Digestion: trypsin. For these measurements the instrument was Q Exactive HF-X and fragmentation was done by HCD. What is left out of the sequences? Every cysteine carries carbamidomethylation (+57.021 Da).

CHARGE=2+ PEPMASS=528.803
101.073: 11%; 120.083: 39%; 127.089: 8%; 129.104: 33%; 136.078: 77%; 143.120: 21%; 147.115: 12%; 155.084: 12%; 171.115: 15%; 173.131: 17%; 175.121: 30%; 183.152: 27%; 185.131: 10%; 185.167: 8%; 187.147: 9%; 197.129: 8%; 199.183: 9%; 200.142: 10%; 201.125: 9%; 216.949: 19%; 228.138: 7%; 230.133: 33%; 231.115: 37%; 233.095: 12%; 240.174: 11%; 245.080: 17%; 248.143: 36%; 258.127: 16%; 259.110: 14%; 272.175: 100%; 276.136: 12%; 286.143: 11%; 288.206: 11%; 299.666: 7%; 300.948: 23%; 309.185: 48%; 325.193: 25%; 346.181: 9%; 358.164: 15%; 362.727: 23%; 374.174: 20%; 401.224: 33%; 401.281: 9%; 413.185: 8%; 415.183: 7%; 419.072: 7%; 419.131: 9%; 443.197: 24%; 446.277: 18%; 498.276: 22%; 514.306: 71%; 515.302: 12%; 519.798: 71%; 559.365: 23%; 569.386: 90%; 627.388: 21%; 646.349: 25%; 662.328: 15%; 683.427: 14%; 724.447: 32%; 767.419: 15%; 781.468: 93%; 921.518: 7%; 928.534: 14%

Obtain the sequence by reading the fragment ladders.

The precursor, m/z 528.803 with charge state 2+, has neutral mass 1055.591 Da.

y series, read from the C-terminus, beginning at water plus a proton (19.018):
y1 175.121: +156.103 = R
y2 272.175: +97.054 = P
y3 401.224: +129.049 = E
y4 514.306: +113.082 = L/I
y5 627.388: +113.082 = L/I
y6 724.447: +97.059 = P
y7 781.468: +57.021 = G
y8 928.534: +147.066 = F
Subtracting the last y ion from MH+: 128.06 = Q

The matching peptide is QFGPILEPR; 1055.576 Da is its calculated mass. Telling L from I takes more than these masses.

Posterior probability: 99%
Annotated peaks: 101.07 a1; 120.08 immonium F; 175.12 y1; 248.14 a2; 258.13 b2-H2O; 259.11 b2-NH3; 272.18 y2; 276.14 b2; 362.73 y6(2+); 401.22 y3; 413.19 b4-NH3; 514.31 y4; 519.80 parent-H2O(2+); 627.39 y5; 724.45 y6; 767.42 b7-H2O; 781.47 y7; 928.53 y8